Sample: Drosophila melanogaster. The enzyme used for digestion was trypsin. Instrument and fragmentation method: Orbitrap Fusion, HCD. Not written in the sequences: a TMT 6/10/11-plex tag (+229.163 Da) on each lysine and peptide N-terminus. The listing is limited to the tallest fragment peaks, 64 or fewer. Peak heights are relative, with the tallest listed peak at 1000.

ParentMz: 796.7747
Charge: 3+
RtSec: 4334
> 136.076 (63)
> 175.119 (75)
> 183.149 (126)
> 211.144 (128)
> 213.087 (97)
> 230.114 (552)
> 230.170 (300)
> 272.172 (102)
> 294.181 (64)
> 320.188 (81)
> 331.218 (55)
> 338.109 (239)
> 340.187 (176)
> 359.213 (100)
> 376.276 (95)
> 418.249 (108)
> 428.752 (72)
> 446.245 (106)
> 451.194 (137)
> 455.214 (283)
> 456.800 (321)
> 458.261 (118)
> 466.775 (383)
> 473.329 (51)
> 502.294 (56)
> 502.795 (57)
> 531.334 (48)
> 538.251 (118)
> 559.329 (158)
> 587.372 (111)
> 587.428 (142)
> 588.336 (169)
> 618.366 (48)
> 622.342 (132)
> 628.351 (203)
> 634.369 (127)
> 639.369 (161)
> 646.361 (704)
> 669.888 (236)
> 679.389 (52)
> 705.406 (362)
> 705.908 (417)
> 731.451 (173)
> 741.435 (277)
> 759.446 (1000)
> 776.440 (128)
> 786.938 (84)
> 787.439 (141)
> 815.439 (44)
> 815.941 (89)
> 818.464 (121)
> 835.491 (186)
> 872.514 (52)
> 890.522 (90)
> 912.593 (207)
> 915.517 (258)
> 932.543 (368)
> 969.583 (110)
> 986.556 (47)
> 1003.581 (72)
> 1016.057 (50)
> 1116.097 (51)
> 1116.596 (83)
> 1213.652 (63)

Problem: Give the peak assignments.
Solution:
ion	m/z
y1	175.12
y2	272.17
y5	639.37
y5^2+	320.19
y7	835.49
y7^2+	418.25
y8	932.54
y8^2+	466.78
y9	1003.58
y9^2+	502.29
y11^2+	588.34
y15^2+	815.44
b1	359.21
b2	446.25
b3	559.33
b4	646.36
b5	759.45
b7	969.58
b9	1213.65
y5-17	622.34
y7-17	818.46
y8-17	915.52
y8-17^2+	458.26
y9-17	986.56
b4-18	628.35
b5-18	741.44
a1	331.22
a3	531.33
a4	618.37
a5	731.45
internal IP-28	183.15
internal IP	211.14
internal PPV	294.18
internal PLE	340.19
internal PLED	455.21
intact tag	230.17
y9^2+ isotope	502.80

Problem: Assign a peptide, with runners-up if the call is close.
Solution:
1) ESLSIPLEDTAAPPVPNRPR, confident

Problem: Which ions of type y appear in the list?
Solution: y1, y2, y5, y7, y8, y9, y11 and y15.

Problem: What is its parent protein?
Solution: Sponge, isoform E (spg, Q9VAS8), residues 1685 to 1704.